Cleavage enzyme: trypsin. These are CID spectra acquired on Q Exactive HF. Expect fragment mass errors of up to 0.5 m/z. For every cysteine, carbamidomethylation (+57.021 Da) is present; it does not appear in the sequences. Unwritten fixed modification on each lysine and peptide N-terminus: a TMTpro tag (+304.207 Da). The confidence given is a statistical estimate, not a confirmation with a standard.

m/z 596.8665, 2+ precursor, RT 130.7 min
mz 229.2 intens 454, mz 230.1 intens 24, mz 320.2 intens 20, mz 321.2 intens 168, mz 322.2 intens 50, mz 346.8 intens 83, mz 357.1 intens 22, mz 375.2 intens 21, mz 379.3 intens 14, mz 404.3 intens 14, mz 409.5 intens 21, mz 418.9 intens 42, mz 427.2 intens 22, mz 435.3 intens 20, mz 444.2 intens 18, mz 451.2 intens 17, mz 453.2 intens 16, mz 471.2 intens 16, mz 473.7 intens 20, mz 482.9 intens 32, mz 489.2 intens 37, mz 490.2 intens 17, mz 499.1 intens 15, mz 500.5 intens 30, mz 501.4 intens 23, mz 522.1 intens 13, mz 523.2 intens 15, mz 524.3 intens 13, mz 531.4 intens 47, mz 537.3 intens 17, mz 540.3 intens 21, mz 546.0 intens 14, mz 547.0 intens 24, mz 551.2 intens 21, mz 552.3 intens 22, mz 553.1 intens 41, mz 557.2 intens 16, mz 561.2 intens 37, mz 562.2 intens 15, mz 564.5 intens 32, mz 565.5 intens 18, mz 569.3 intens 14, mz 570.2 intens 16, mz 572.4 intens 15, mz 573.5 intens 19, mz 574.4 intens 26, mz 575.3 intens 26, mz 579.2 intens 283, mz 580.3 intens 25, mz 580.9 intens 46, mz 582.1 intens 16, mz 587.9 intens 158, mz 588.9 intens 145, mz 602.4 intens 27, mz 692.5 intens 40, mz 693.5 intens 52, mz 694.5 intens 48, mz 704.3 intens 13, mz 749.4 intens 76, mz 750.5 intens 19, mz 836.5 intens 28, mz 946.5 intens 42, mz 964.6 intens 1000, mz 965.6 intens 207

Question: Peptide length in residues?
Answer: Its length is 8 residues.

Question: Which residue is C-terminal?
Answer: Leucine or isoleucine [L/I].

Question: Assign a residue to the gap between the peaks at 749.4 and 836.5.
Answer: Gap: 87.1 | Match: serine (S) | Residue mass: 87.0

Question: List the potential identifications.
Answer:
  AILFSQPL, probability 98%

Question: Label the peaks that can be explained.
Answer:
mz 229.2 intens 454 y2, mz 230.1 intens 24 ?, mz 320.2 intens 20 ?, mz 321.2 intens 168 ?, mz 322.2 intens 50 ?, mz 346.8 intens 83 ?, mz 357.1 intens 22 y3, mz 375.2 intens 21 ?, mz 379.3 intens 14 ?, mz 404.3 intens 14 ?, mz 409.5 intens 21 ?, mz 418.9 intens 42 ?, mz 427.2 intens 22 y4-NH3, mz 435.3 intens 20 ?, mz 444.2 intens 18 ?, mz 451.2 intens 17 ?, mz 453.2 intens 16 ?, mz 471.2 intens 16 ?, mz 473.7 intens 20 ?, mz 482.9 intens 32 ?, mz 489.2 intens 37 b2, mz 490.2 intens 17 ?, mz 499.1 intens 15 ?, mz 500.5 intens 30 ?, mz 501.4 intens 23 ?, mz 522.1 intens 13 ?, mz 523.2 intens 15 ?, mz 524.3 intens 13 ?, mz 531.4 intens 47 ?, mz 537.3 intens 17 ?, mz 540.3 intens 21 ?, mz 546.0 intens 14 ?, mz 547.0 intens 24 ?, mz 551.2 intens 21 ?, mz 552.3 intens 22 ?, mz 553.1 intens 41 ?, mz 557.2 intens 16 ?, mz 561.2 intens 37 ?, mz 562.2 intens 15 ?, mz 564.5 intens 32 ?, mz 565.5 intens 18 ?, mz 569.3 intens 14 ?, mz 570.2 intens 16 ?, mz 572.4 intens 15 ?, mz 573.5 intens 19 ?, mz 574.4 intens 26 a3, mz 575.3 intens 26 ?, mz 579.2 intens 283 ?, mz 580.3 intens 25 ?, mz 580.9 intens 46 ?, mz 582.1 intens 16 ?, mz 587.9 intens 158 precursor-H2O²⁺, mz 588.9 intens 145 ?, mz 602.4 intens 27 b3, mz 692.5 intens 40 ?, mz 693.5 intens 52 ?, mz 694.5 intens 48 ?, mz 704.3 intens 13 ?, mz 749.4 intens 76 b4, mz 750.5 intens 19 b4 M+1, mz 836.5 intens 28 b5, mz 946.5 intens 42 b6-H2O, mz 964.6 intens 1000 b6, mz 965.6 intens 207 b6 M+1

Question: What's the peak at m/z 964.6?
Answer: m/z 964.6 = b6; the first 6 residues (AILFSQ), charge 1+.

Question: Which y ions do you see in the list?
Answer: y2 and y3.